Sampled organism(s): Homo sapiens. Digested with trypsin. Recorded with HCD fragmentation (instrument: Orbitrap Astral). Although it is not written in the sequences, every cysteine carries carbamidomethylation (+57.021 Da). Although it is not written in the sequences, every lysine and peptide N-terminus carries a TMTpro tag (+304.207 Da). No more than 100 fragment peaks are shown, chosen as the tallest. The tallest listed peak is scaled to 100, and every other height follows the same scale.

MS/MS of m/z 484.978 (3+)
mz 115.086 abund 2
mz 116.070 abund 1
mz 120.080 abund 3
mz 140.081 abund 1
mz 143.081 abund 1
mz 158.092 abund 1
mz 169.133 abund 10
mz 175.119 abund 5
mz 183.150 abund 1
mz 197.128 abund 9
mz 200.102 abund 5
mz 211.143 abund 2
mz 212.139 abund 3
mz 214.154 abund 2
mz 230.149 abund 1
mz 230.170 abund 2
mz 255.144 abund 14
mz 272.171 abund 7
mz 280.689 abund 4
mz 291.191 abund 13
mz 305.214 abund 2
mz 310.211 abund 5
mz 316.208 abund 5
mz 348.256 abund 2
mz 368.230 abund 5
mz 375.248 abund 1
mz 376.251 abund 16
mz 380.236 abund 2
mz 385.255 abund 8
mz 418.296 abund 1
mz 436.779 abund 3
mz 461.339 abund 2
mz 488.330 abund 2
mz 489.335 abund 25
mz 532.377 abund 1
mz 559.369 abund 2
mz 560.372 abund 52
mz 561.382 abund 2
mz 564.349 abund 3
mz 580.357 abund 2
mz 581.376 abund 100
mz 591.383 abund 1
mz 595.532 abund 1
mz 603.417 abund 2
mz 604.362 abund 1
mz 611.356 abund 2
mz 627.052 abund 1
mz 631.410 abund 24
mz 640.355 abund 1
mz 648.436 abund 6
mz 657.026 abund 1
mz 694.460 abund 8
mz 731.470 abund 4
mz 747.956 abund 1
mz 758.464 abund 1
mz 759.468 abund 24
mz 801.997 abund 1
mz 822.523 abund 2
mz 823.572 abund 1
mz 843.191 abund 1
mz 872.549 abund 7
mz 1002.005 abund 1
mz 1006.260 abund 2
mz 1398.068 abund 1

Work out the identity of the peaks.
175.119 = y_1, 272.171 = y_2, 385.255 = y_3, 581.376 = y_5, 291.191 = y_5++, 694.460 = y_6, 822.523 = y_7, 376.251 = b_1, 489.335 = b_2, 560.372 = b_3, 631.410 = b_4, 759.468 = b_5, 872.549 = b_6, 158.092 = y_1-NH3, 255.144 = y_2-NH3, 368.230 = y_3-NH3, 564.349 = y_5-NH3, 348.256 = a_1, 461.339 = a_2, 532.377 = a_3, 603.417 = a_4, 731.470 = a_5, 115.086 = int(AA-CO), 143.081 = int(AA), 169.133 = int(PV-CO), 183.150 = int(LP-CO), 197.128 = int(PV), 200.102 = int(AQ), 211.143 = int(LP), 310.211 = int(LPV), 305.214 = tag ion

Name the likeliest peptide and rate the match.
{"ALAAQLPVLPR": "99%"}

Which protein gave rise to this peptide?
Oxaloacetate tautomerase FAHD2A, mitochondrial (FAHD2A, Q96GK7), residues 83 to 93.

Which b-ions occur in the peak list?
b1, b2, b3, b4, b5 and b6.

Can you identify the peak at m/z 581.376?
The m/z 581.376 peak is y_5, meaning the last 5 residues (PVLPR), charge 1+.